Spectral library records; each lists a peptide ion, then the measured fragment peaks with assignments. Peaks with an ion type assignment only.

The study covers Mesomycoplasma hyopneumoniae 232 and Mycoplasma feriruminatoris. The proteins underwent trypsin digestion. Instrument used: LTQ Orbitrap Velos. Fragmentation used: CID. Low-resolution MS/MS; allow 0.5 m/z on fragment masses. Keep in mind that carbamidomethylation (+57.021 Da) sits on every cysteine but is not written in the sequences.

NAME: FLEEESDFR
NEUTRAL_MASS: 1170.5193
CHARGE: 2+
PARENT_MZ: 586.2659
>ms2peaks
[233.12,28%] a2
[261.09,24%] b2
[322.16,28%] y2
[390.18,7%] b3
[437.24,9%] y3
[519.27,9%] b4
[524.19,23%] y4
[525.33,7%] y4 isotope
[653.27,27%] y5
[654.30,7%] y5 isotope
[764.28,4%] y6-H2O
[782.37,39%] y6
[783.37,13%] y6 isotope
[850.31,10%] b7
[893.35,10%] y7-H2O
[894.44,3%] y7-H2O isotope
[911.36,100%] y7
[912.37,35%] y7 isotope
[1024.49,5%] y8
Confidence: 0.99